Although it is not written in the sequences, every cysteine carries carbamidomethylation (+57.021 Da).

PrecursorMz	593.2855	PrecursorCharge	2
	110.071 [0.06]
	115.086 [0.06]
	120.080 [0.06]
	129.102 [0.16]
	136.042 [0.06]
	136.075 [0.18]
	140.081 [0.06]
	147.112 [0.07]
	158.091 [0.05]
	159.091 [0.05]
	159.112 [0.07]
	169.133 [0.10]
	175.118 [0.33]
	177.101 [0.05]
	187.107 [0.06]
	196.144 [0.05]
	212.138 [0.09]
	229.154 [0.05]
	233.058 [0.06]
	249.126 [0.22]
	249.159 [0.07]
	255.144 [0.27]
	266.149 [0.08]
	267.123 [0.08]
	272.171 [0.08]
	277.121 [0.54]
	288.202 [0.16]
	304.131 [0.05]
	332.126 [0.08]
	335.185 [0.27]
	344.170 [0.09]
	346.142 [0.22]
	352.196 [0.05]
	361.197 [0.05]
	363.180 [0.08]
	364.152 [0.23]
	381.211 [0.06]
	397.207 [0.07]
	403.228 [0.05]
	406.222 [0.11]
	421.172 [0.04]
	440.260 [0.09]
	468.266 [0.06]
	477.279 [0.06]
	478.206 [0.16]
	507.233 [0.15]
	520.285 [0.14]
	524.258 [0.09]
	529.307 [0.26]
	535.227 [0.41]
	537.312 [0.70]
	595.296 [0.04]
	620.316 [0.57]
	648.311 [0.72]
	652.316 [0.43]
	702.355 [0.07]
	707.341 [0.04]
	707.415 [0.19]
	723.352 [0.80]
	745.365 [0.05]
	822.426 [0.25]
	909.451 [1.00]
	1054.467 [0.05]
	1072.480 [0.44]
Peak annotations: 175.118 y1+, 361.197 y2+, 524.258 y3+, 595.296 y4+, 652.316 y5+, 723.352 y6+, 822.426 y7+, 909.451 y8+, 1072.480 y9+, 277.121 b2+, 364.152 b3+, 158.091 y1-NH3+, 344.170 y2-NH3+, 507.233 y3-NH3+, 1054.467 y9-H2O+, 346.142 b3-H2O+, 249.126 a2+, 159.112 int SV-CO, 187.107 int SV, 421.172 int M[Dioxidation]SVA, 478.206 int GAYW, 136.075 Imm-Y, 159.091 Imm-W
Possible sequences:
  IM[Dioxidation]SVAGAYWR | 90%
Mods: dioxidation on M2
Precursor mass error: -7.1 ppm
Cleavages seen: 9 of 9
Observed mass: 1184.556 Da

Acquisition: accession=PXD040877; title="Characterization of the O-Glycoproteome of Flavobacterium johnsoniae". The biological material was derived from Flavobacterium johnsoniae UW101. Cells fractionated into membrane, soluble and culture fluid; SDS-PAGE, 12 gel bands excised, in-gel trypsin digestion; label-free LC-MS/MS on Orbitrap Fusion Lumos. Recorded for this sample: strain: UW101; material: soluble fraction; extract: SDS-PAGE gel bands, trypsin digest. Digestion enzyme: trypsin. The experiment used Orbitrap Fusion Lumos as its mass spectrometer.